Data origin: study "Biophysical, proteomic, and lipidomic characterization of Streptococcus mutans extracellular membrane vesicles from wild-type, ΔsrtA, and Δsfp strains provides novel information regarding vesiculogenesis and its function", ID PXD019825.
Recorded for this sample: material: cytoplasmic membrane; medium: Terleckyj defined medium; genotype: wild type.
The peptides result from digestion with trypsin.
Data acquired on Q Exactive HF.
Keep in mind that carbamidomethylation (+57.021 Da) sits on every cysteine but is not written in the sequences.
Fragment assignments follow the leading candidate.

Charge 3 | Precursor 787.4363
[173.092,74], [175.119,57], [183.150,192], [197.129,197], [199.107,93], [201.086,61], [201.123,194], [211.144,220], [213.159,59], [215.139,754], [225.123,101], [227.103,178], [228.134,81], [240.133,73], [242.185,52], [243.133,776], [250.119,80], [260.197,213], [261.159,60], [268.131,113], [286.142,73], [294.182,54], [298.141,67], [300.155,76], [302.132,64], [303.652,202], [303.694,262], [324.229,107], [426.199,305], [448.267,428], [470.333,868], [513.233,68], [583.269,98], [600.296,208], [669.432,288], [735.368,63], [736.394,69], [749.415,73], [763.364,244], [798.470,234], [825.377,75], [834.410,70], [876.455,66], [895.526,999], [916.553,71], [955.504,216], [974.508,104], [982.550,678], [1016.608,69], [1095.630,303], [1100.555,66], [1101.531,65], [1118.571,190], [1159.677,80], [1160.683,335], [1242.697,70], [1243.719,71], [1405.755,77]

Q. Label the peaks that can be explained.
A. 260.197 [y2 +IK]; 470.333 [y4 +PL]; 669.432 [y6 +AQ]; 798.470 [y7 +E]; 895.526 [y8 +P]; 448.267 [y8 2+]; 982.550 [y9 +S]; 1095.630 [y10 +L]; 1242.697 [y11 +F]; 1405.755 [y12 +Y]; 243.133 [b2 +EL]; 955.504 [b9]; 1118.571 [b10 +Y]; 242.185 [y2-H2O]; 225.123 [b2-H2O]; 1100.555 [b10-H2O]; 1101.531 [b10-NH3]; 215.139 [a2]; 173.092 [internal EA-CO]; 183.150 [internal LP-CO]; 199.107 [internal PE-CO]; 201.086 [internal EA]; 201.123 [internal SL]; 211.144 [internal LP]; 227.103 [internal PE]; 228.134 [internal LN]; 261.159 [internal FL]; 298.141 [internal PEA]; 324.229 [internal LLP]; 426.199 [internal PEAQ]; 600.296 [internal PSTSLN]

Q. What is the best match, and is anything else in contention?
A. ELLPSTSLNYFLSPEAQPLIK - probable